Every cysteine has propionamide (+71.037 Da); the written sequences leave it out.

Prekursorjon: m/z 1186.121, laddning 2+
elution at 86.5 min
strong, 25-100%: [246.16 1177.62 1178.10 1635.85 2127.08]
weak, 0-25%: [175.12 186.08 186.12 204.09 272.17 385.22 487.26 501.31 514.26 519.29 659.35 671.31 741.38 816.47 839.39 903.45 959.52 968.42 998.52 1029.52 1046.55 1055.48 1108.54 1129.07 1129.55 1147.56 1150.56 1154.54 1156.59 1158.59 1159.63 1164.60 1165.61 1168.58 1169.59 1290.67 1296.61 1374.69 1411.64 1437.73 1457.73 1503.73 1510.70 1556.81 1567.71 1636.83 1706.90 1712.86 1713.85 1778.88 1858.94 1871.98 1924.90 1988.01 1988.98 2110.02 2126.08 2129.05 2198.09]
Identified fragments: y1 = 175.12, y2 = 246.16, y6 = 659.35, b3 = 385.22, b4 = 514.26, b6 = 741.38, b8 = 998.52, b14 = 1712.86, b18 = 2126.08, y19-NH3 = 2198.09, b14 13C = 1713.85
First choice: RIDEINKELNQVMEQLGDAR
Match confidence: high, 90%
Lower-ranked matches: none close
PTMs: none
Explained intensity: 22%
Bonds covered: 7 of 19
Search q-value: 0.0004
Precursor neutral mass: 2370.227 Da
Order not fixed by the main ion series: R1-D3, I5-N6, K7-E8, L9-E14, Q15-D18

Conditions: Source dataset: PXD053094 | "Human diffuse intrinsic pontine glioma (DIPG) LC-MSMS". The sample was sourced from Homo sapiens. Sample details: material: anti-Flag immunoprecipitate from whole-cell lysate; extract: Flag affinity pull-down, SDS-PAGE gel bands. Digest: trypsin. The spectra come from Q Exactive HF, and fragmentation was by HCD.